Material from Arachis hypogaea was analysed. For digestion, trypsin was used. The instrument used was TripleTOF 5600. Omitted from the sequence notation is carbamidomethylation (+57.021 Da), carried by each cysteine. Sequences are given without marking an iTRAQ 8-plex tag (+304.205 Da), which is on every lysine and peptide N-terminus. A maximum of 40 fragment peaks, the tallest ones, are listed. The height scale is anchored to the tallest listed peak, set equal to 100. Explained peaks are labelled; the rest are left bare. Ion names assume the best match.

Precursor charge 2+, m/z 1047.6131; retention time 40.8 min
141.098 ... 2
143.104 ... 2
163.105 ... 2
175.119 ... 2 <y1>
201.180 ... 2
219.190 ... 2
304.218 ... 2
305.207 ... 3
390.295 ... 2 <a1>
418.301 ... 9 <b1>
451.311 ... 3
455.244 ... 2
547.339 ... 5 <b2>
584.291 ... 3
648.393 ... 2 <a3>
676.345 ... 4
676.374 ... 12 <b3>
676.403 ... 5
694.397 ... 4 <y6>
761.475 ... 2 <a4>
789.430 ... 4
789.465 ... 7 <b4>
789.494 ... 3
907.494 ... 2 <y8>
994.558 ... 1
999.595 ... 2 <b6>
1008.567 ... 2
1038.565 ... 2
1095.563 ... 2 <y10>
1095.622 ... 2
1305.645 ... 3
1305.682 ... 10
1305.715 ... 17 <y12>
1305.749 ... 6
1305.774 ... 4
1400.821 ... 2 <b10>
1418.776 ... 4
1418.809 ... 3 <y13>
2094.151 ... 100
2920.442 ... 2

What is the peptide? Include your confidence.
IEELPLTSNVSYGIVR
ID confidence: 99%

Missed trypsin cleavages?
Missed sites: 0.

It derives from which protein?
B30.2/SPRY domain-containing protein (Ahy_A03g015836, A0A445E1L0), residues 257 to 272.